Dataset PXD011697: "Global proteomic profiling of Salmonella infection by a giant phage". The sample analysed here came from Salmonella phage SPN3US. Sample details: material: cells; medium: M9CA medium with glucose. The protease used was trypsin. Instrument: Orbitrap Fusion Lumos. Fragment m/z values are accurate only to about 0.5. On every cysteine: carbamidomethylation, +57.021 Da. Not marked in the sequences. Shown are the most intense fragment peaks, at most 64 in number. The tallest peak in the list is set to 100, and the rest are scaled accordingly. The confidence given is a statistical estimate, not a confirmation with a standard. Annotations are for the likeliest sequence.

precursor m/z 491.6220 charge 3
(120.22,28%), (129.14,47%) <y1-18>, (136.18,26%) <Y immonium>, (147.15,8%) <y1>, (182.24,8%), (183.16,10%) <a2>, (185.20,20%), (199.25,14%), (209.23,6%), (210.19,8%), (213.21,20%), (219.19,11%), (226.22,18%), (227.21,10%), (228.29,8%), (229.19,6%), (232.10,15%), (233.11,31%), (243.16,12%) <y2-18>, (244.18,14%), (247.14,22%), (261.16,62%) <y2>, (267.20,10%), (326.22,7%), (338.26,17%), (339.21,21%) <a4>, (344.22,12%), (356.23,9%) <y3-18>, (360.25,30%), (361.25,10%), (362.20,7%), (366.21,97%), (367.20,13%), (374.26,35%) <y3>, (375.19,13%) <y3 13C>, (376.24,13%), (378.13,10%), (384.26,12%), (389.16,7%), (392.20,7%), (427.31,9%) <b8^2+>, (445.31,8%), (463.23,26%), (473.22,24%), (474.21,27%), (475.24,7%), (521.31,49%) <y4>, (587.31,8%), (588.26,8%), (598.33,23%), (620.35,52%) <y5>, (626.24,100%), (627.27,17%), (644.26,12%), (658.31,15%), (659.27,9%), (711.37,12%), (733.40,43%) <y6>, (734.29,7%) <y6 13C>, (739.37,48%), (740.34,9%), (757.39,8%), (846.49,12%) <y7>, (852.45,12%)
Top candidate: [Gln->pyro-Glu]-QVGVPYIIVFLNK
Conf.: 99%
Modified residues: cyclisation to pyroglutamate on the N-terminus | Chemical formula: C73H113N15O17 | Explained intensity: 33% | Bonds covered: 7 of 12